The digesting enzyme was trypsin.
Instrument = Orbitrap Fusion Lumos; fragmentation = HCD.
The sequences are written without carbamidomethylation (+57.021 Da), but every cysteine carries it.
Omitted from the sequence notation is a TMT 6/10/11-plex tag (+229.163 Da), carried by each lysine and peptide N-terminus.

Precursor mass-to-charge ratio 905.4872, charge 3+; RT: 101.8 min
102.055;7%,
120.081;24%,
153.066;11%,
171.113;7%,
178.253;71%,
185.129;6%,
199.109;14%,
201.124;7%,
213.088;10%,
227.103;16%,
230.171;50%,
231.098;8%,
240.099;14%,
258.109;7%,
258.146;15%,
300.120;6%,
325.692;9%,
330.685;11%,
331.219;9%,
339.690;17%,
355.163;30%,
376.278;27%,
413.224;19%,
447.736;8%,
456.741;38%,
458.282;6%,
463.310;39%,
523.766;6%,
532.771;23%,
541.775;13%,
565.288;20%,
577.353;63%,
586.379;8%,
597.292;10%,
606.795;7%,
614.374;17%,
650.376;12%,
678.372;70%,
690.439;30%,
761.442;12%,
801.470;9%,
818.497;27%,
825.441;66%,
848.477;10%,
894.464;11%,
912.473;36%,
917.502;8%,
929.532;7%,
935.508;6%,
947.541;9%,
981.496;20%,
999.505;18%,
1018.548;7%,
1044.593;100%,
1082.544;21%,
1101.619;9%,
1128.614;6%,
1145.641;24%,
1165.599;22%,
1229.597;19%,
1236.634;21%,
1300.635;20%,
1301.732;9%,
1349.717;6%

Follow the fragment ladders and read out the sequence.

For the precursor at m/z 905.4872 in charge state 3+, the neutral mass is 2713.440 Da.

y series, read from the C-terminus, starting from water plus a proton (19.018):
y1 376.278: +357.260 = K(+229.16)
y2 463.310: +87.032 = S
y3 577.353: +114.043 = N
y4 690.439: +113.086 = L/I
y5 818.497: +128.058 = Q
y6 947.541: +129.044 = E
y7 1044.593: +97.052 = P
y8 1145.641: +101.048 = T
y? 1301.732: +156.091 = maybe R, or G + V; order not shown
From the final y ion to the whole peptide (MH+): 1412.72 = a gap (residues unknown)

b ions in order from the N-terminus, measured from a proton (1.007):
b1 331.219: +330.212 = T with the terminal +229.16
b3 565.288: +234.069 = maybe M(+15.99) + S; order not shown
b4 678.372: +113.084 = L/I
b5 825.441: +147.069 = F
b6 912.473: +87.032 = S
b7 999.505: +87.032 = S
b9 1229.597: +230.092 = maybe E + T, or M + V; order not shown
b10 1300.635: +71.038 = A

b 1300.635 plus y 1301.732 differs from the neutral mass plus two protons by 113.09 = L/I

These steps get as far as T[234.069]LFSS[230.092]AL[156.091]TPEQLNSK, leaving the gaps open. L stands for leucine or isoleucine, which have the same mass.

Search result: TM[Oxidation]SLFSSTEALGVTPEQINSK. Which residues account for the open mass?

234.069 = M[Oxidation]S (calculated 234.067)
230.092 = TE (calculated 230.090)
156.091 = GV (calculated 156.090)
Whole peptide: calculated 2713.425 Da, measured 2713.440.

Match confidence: 99%
Peak labels:
| m/z | ion |
|---|---|
| 102.06 | imm(E) |
| 120.08 | imm(F) |
| 171.11 | internal LG |
| 185.13 | internal AL |
| 199.11 | internal TP |
| 201.12 | internal SL |
| 213.09 | internal TE-H2O |
| 227.10 | internal PE |
| 230.17 | cleaved tag |
| 231.10 | internal TE |
| 240.10 | internal EQ-H2O |
| 258.11 | internal EQ |
| 258.15 | internal GVT |
| 331.22 | b(1) |
| 355.16 | internal PEQ |
| 376.28 | y(1) |
| 463.31 | y(2) |
| 565.29 | b(3) |
| 577.35 | y(3) |
| 614.37 | b(4)-CH4SO |
| 650.38 | a(4) |
| 678.37 | b(4) |
| 690.44 | y(4) |
| 761.44 | b(5)-CH4SO |
| 801.47 | y(5)-NH3 |
| 818.50 | y(5) |
| 825.44 | b(5) |
| 848.48 | b(6)-CH4SO |
| 894.46 | b(6)-H2O |
| 912.47 | b(6) |
| 929.53 | y(6)-H2O |
| 935.51 | b(7)-CH4SO |
| 947.54 | y(6) |
| 981.50 | b(7)-H2O |
| 999.51 | b(7) |
| 1044.59 | y(7) |
| 1082.54 | b(8)-H2O |
| 1128.61 | y(8)-NH3 |
| 1145.64 | y(8) |
| 1165.60 | b(9)-CH4SO |
| 1229.60 | b(9) |
| 1236.63 | b(10)-CH4SO |
| 1300.64 | b(10) |
| 1301.73 | y(10) |
| 1349.72 | b(11)-CH4SO |